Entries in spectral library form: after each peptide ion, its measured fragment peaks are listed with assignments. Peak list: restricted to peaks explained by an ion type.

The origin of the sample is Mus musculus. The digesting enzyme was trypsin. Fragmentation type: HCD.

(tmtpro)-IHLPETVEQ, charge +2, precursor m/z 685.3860
147.076 16.2 y_1
173.128 4.0 int TV-CO
199.108 4.8 int PE-CO
201.123 4.8 int TV
227.102 14.2 int PE
258.108 21.8 y_2-H2O
276.119 5.8 y_2
305.214 4.3 tag ion
310.140 26.5 int PET-H2O
328.150 20.2 int PET
383.250 4.1 b_4(2+)
390.304 7.6 a_1
418.298 26.0 b_1
427.219 6.6 int PETV
447.772 20.9 b_5(2+)
489.291 58.9 b_6-H2O(2+)
498.296 22.4 b_6(2+)
527.363 10.2 a_2
538.825 16.9 b_7-H2O(2+)
547.830 8.1 b_7(2+)
555.357 68.1 b_2
556.261 11.1 int PETVE
612.351 26.1 b_8(2+)
640.446 18.4 a_3
668.441 100.0 b_3
676.381 4.3 p-H2O(2+)
702.330 16.7 y_6
894.536 9.4 b_5
977.573 5.9 b_6-H2O
995.584 5.3 b_6
1066.657 2.6 a_7
1076.641 3.6 b_7-H2O
1094.653 6.6 b_7
1223.696 5.8 b_8
Certainty: 0.99

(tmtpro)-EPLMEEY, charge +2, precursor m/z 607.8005
136.076 20.4 Y immonium
182.081 28.2 y_1
293.113 28.9 y_2-H2O
305.214 4.2 tag ion
390.132 4.2 int MEE
434.257 48.1 b_1
471.228 2.1 int PLME
531.309 13.4 b_2
616.398 15.4 a_3
644.393 100.0 b_3
747.438 6.9 a_4
775.434 48.5 b_4
876.480 4.8 a_5
904.476 32.4 b_5
1033.519 9.0 b_6
Certainty: 0.98

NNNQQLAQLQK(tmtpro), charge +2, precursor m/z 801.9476
211.083 3.2 b_2-H2O
212.067 13.8 b_2-NH3
229.093 25.9 b_2
243.109 9.2 int NQ
257.124 5.3 int QQ
305.214 5.6 tag ion
313.187 4.3 int QLA
326.110 15.8 b_3-NH3
343.136 13.1 b_3
357.152 3.1 int NNQ
371.167 8.3 int NQQ
451.320 63.2 y_1
454.168 13.0 b_4-NH3
471.195 19.0 b_4
484.252 3.5 int NQQL
561.369 7.1 y_2-H2O
562.352 18.1 y_2-NH3
579.379 60.0 y_2
582.227 15.5 b_5-NH3
599.253 12.8 b_5
692.463 74.1 y_3
695.310 12.0 b_6-NH3
712.337 7.4 b_6
766.348 9.7 b_7-NH3
783.375 3.8 b_7
820.521 50.9 y_4
874.532 7.8 y_5-NH3
891.558 100.0 y_5
894.407 4.7 b_8-NH3
987.615 5.4 y_6-NH3
1004.643 51.0 y_6
1007.490 3.9 b_9-NH3
1115.674 10.2 y_7-NH3
1132.701 20.2 y_7
1243.735 4.3 y_8-NH3
1260.761 6.1 y_8
Certainty: 0.99

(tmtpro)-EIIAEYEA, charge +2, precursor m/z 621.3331
136.076 84.2 Y immonium
201.087 38.3 y_2-H2O
219.097 2.7 y_2
265.118 12.1 int EY-CO
275.103 3.0 int EY-H2O
293.113 16.2 int EY
305.214 1.2 tag ion
364.150 2.6 y_3-H2O
382.161 2.2 y_3
406.263 1.1 a_1
434.257 13.9 b_1
519.346 3.0 a_2
547.341 29.4 b_2
632.430 2.9 a_3
660.425 44.9 b_3
703.467 1.5 a_4
731.462 44.0 b_4
832.510 7.4 a_5
860.504 100.0 b_5
995.573 3.6 a_6
1023.568 10.6 b_6
Certainty: 0.99

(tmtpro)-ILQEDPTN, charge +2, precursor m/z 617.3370
171.113 16.7 int PT-CO
181.097 3.3 int PT-H2O
185.092 1.7 int DP-CO
199.107 20.2 int PT
213.087 2.2 int DP
216.098 3.8 y_2-H2O
217.082 2.1 y_2-NH3
227.066 3.5 int ED-H2O
234.108 12.7 y_2
242.150 2.0 int LQ
245.077 1.8 int ED
258.108 1.1 int QE
305.214 3.3 tag ion
313.150 11.7 y_3-H2O
314.134 6.9 y_3-NH3
331.161 34.1 y_3
355.124 1.2 int QED-H2O
373.135 1.6 int QED
390.303 5.2 a_1
418.298 25.9 b_1
446.187 2.9 y_4
486.220 1.7 int LQED
531.382 21.2 b_2
608.331 2.7 p-H2O(2+)
631.446 1.4 a_3
659.440 20.3 b_3
760.488 3.9 a_4
788.483 19.5 b_4
885.500 2.8 b_5-H2O
886.484 3.3 b_5-NH3
903.509 100.0 b_5
1083.600 1.0 b_7-H2O
1101.610 3.6 b_7
Certainty: 0.99